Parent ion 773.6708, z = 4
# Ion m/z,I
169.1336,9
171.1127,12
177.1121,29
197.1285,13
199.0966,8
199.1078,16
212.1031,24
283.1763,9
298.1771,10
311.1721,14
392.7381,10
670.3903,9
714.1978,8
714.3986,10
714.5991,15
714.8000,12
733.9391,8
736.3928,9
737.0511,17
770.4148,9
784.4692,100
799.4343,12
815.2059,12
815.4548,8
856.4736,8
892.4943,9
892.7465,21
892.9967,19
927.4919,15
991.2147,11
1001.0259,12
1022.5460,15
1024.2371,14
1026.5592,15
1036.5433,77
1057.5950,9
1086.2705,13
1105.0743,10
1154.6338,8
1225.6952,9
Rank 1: EAGSMVRLIVAGNSVRASAMAHVPTLQVAR (confidence 60%)
Neutral mass: 3090.654 Da
Peak labels: int. VPT (298.1771), y7^2+ (392.7381), y6-NH3 (670.3903), b22^3+ (737.0511), y7 (784.4692), b17^2+ (856.4736), b20^2+ (1001.0259), b21^2+ (1036.5433), b22^2+ (1105.0743)

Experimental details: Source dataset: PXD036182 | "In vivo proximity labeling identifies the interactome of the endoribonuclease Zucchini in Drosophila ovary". The sample material stems from Drosophila melanogaster. Recorded for this sample: material: ovary; genotype: transgenic Zucchini-TurboID; treatment: bait: Zucchini-TurboID; extract: streptavidin-enriched biotinylated peptides. Digest: trypsin. For these measurements the instrument was Orbitrap Eclipse and fragmentation was done by HCD.